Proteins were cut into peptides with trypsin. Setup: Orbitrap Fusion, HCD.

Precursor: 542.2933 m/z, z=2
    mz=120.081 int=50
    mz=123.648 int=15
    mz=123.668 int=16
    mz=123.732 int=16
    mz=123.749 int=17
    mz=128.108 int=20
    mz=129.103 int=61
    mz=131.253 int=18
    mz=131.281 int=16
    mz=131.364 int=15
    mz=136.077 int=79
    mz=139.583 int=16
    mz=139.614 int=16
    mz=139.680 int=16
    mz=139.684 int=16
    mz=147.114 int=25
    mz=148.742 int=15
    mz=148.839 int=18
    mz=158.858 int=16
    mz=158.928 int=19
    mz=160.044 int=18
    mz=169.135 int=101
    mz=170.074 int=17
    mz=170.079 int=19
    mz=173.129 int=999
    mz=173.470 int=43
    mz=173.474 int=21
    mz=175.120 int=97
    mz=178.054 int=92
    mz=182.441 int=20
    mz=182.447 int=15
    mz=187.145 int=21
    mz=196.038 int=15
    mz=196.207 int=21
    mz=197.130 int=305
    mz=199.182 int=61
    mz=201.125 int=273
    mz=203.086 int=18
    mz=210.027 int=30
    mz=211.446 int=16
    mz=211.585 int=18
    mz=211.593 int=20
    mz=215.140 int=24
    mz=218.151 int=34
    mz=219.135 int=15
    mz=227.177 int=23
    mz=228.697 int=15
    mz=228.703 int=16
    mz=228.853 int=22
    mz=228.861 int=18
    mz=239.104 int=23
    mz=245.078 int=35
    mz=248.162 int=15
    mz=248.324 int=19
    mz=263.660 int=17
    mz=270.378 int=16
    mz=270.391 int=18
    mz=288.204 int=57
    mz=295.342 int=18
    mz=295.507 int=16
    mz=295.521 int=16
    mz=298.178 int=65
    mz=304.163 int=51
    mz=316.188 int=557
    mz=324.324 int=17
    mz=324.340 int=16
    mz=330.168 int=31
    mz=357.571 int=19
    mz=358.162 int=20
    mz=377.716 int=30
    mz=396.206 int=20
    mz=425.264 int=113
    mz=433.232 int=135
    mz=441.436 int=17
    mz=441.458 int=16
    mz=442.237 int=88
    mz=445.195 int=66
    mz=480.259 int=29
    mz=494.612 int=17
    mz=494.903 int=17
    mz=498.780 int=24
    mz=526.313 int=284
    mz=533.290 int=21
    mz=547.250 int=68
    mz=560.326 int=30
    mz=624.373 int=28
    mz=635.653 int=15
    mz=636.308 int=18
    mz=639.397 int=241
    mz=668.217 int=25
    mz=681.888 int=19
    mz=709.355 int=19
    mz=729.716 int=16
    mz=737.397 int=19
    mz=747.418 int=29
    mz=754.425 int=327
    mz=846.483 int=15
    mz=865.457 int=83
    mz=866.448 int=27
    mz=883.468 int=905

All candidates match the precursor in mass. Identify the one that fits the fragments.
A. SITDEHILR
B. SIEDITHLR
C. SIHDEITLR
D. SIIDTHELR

B; SIEDITHLR.

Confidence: 99%
What each peak is: 173.129 is a2; 883.468 is y7; 754.425 is y6; 197.130 is int(IT-H2O); 526.313 is y4; 201.125 is b2; 639.397 is y5; 433.232 is y7-H2O(2+); 425.264 is y3; 175.120 is y1; 442.237 is y7(2+); 865.457 is y7-H2O; 445.195 is b4; 288.204 is y2; 245.078 is int(ED); 330.168 is b3; 377.716 is y6(2+); 866.448 is y7-NH3; 498.780 is y8(2+); 215.140 is int(IT); 533.290 is p-H2O(2+); 187.145 is int(IT-CO); 358.162 is int(IED); 737.397 is y6-NH3; 263.660 is y4(2+)